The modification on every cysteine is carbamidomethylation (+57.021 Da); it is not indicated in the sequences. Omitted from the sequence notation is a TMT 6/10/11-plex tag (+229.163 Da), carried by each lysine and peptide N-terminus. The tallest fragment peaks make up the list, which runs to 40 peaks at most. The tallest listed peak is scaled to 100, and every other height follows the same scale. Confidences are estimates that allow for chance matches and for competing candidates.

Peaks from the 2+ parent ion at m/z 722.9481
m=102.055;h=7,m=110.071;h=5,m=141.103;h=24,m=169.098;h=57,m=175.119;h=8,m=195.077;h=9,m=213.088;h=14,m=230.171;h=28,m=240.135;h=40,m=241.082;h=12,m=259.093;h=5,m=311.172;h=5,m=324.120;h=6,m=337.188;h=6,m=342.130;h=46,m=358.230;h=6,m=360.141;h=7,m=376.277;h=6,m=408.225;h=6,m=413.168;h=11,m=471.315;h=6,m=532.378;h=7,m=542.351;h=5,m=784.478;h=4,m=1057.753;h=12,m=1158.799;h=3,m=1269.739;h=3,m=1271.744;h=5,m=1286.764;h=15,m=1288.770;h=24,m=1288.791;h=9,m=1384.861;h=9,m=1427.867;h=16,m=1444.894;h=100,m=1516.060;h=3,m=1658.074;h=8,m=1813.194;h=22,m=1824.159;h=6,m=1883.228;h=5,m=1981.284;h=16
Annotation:
1444.894,precursor+
230.171,whole tag
175.119,y1+
532.378,y2+
102.055,imm(E)
471.315,b3+
358.230,b2+
542.351,b4+
784.478,b6+
Best candidate: GALALEEKR
Probability: 85%
Lower-ranked matches: none found
Modified residues: only the fixed ones; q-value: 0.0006; Protein match: Myosin-9 (MYH9, P35579); Residues: 1717-1725; Organism: Homo sapiens; Stretches of unproven order: G1-A2, L5-E6

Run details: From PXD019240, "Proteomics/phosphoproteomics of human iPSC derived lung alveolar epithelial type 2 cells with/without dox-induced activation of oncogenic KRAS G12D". The sample analysed here came from Homo sapiens. Sample details: strain: iPSC line with NKX2-1 GFP and SFTPC tdTomato reporters; material: iPSC-derived alveolar epithelial type 2 cells; genotype: doxycycline-inducible KRAS G12D in AAVS1; extract: whole proteome; tmt mix: doxycycline vs vehicle. The proteins underwent trypsin digestion. These spectra were measured on Q Exactive HF-X. Note that fragments of known charge are reported as if singly charged.